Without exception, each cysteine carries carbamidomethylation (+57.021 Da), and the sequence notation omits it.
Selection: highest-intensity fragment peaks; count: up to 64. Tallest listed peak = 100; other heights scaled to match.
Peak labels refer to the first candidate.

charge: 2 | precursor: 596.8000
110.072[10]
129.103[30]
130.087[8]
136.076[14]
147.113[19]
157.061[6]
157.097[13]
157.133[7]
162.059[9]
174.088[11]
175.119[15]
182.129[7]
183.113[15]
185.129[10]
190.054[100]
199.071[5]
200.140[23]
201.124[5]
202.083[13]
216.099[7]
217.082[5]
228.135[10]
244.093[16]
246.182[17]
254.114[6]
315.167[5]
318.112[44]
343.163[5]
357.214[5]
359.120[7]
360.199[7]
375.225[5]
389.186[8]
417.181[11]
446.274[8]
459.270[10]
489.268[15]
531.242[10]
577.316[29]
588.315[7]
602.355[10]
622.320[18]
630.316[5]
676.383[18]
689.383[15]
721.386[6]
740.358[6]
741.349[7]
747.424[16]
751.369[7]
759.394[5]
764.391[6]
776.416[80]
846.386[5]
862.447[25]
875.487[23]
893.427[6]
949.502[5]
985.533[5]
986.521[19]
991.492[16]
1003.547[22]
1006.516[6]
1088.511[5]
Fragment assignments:
  190.05 b1
  776.42 y7
  318.11 b2
  129.10 y1-H2O
  875.49 y8
  200.14 internal QV-CO
  1003.55 y9
  147.11 y1
  986.52 y9-NH3
  246.18 y2
  244.09 internal NE
  489.27 y4
  183.11 internal SL-H2O
  689.38 y6
  417.18 b3
  602.36 y5
  228.14 internal QV
  162.06 a1
  130.09 y1-NH3
  389.19 a3
  216.10 internal NE-CO
  254.11 b2-CH4SO
  985.53 y9-H2O
  759.39 y7-NH3
  375.23 y3
  315.17 internal QVS
  357.21 y3-H2O
  201.12 internal SL
  343.16 internal NEV
Likeliest peptide: (ac)-M(ox)QVSSLNEVK, almost certain, 99%
Modifications: acetylation on the N-terminus and oxidation on M1
Elemental formula: C49H85N13O19S
Cleavages seen: 9 of 9
Protein: Nucleolar protein 10 (NOL10, Q9BSC4)
Precursor neutral mass: 1191.585 Da

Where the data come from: Source species: Homo sapiens. Experimental condition: strain: HEK293T; material: cells; method: Q Exactive, data-dependent MS/MS. Proteins were proteolysed with trypsin. The spectra were recorded with HCD fragmentation.